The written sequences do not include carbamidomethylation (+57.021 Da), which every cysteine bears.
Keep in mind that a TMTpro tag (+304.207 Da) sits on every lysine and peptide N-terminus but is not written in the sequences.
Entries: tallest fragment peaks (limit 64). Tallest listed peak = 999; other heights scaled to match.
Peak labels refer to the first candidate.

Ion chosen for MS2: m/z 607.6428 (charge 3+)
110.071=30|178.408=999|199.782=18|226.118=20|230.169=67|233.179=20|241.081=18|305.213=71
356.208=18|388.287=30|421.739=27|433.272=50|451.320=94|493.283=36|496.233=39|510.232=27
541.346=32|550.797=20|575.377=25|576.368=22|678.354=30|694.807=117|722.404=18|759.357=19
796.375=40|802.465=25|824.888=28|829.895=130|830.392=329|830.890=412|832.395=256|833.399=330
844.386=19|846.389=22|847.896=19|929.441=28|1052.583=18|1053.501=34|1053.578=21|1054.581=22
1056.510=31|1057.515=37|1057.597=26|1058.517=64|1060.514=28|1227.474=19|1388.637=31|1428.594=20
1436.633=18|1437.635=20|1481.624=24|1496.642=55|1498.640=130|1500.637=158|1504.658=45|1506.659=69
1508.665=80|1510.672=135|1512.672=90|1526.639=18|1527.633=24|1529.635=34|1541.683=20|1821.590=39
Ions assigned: no ion series assigned
Peptide call: unidentified

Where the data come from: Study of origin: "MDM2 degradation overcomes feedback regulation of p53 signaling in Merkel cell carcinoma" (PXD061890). Species: Homo sapiens. The proteins were cleaved with trypsin. Run on Orbitrap Fusion Lumos, fragmented with HCD.